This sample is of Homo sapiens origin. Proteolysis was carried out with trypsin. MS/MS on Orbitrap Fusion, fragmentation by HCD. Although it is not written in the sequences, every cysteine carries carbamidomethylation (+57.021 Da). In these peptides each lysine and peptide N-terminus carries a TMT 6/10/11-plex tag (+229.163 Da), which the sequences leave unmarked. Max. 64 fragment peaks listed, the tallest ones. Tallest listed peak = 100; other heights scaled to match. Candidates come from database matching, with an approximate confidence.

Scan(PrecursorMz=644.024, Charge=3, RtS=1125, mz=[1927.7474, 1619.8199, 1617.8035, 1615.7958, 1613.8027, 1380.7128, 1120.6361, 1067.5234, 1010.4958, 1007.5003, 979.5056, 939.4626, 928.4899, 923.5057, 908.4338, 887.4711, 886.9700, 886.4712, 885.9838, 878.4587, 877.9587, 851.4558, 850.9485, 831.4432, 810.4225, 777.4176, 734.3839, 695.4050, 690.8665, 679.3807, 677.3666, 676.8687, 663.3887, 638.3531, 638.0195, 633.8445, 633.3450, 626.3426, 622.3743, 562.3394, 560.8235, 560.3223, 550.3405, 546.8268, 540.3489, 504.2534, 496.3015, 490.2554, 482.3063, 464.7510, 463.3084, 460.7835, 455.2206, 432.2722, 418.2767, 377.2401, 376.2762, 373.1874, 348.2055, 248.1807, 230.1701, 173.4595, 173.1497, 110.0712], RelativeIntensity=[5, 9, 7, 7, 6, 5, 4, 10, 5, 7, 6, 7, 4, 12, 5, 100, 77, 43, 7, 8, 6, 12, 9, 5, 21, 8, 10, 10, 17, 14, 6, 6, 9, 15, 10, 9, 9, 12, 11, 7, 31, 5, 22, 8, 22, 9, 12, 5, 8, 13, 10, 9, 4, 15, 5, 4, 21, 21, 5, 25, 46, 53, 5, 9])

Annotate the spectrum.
{"230.1701": "cleaved tag", "560.8235": "b6^2", "550.3405": "y3", "376.2762": "y1", "810.4225": "y5", "690.8665": "b8^2", "432.2722": "b3^2", "638.3531": "prec-NH3^3", "679.3807": "y4", "626.3426": "b7^2", "496.3015": "b5^2", "1067.5234": "y8", "463.3084": "y2", "638.0195": "prec-H2O^3", "734.3839": "b9^2", "460.7835": "b4^2", "777.4176": "y10^2", "939.4626": "y6", "1380.7128": "b8", "1010.4958": "y7", "377.2401": "b1", "1120.6361": "b6"}

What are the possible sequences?
FKEGAEMESSK
Assignment confidence: 0.99

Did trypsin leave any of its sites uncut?
The number of missed sites is 1: after K2.

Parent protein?
Nucleotide exchange factor SIL1 (SIL1, Q9H173), residues 138 to 148.